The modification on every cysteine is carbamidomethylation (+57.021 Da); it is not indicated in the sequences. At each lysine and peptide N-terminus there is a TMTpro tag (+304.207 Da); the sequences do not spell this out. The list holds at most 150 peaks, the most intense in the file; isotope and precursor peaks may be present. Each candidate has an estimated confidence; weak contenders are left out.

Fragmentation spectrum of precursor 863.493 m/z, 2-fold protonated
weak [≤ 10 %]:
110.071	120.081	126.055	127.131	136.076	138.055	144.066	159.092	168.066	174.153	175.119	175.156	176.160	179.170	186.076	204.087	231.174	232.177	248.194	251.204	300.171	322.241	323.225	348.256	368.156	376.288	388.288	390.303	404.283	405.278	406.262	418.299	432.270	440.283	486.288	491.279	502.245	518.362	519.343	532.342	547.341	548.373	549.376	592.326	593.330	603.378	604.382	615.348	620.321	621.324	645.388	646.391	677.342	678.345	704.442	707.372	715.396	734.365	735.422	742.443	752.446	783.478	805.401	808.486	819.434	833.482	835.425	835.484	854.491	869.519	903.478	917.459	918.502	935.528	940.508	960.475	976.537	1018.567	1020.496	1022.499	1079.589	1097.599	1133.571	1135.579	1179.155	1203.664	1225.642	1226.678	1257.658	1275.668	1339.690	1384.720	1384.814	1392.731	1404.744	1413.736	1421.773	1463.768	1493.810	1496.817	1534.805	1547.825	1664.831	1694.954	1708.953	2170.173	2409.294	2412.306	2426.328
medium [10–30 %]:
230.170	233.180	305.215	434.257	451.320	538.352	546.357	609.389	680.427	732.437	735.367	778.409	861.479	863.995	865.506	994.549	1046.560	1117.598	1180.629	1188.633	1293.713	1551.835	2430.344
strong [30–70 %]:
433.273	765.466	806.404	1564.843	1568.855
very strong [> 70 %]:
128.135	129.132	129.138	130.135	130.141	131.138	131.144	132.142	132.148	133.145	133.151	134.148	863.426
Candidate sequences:
- QLWEGQAASK: 0.99
Bonds covered: 9 of 9; Source protein: Spectrin repeat containing nuclear envelope protein 1 (Syne1, A0ABK0LEP2); Residues: 3227-3236; Protein's organism: Rattus norvegicus; Residues the ladder does not order: none
Ion assignments:
m/z 131.138: reporter
m/z 129.138: reporter
m/z 132.142: reporter
m/z 128.135: reporter
m/z 134.148: reporter
m/z 129.132: reporter
m/z 130.135: reporter
m/z 131.144: reporter
m/z 132.148: reporter
m/z 130.141: reporter
m/z 133.145: reporter
m/z 133.151: reporter
m/z 433.273: b1
m/z 865.506: y6
m/z 861.479: b4
m/z 546.357: b2
m/z 305.215: intact tag
m/z 451.320: y1
m/z 1180.629: y8
m/z 1046.560: b6
m/z 680.427: y4
m/z 538.352: y2
m/z 994.549: y7
m/z 732.437: b3
m/z 609.389: y3
m/z 1117.598: b7
m/z 1188.633: b8
m/z 1293.713: y9
m/z 704.442: a3
m/z 918.502: b5
m/z 1275.668: b9
m/z 405.278: a1
m/z 518.362: a2
m/z 808.486: y5
m/z 854.491: p-H2O++
m/z 1018.567: a6
m/z 976.537: y7-H2O
m/z 833.482: a4
m/z 1257.658: b9-H2O
m/z 159.092: immonium W
m/z 127.131: reporter

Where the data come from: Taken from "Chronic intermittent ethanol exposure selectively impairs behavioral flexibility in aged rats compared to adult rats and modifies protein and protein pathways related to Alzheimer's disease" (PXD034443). The analysed material came from Rattus norvegicus. Recorded for this sample: material: hippocampus; time: aged (70 weeks old at start); tmt mix: ethanol gavage and water gavage rats; fraction: 7. Protease used: trypsin. MS used: Q Exactive HF.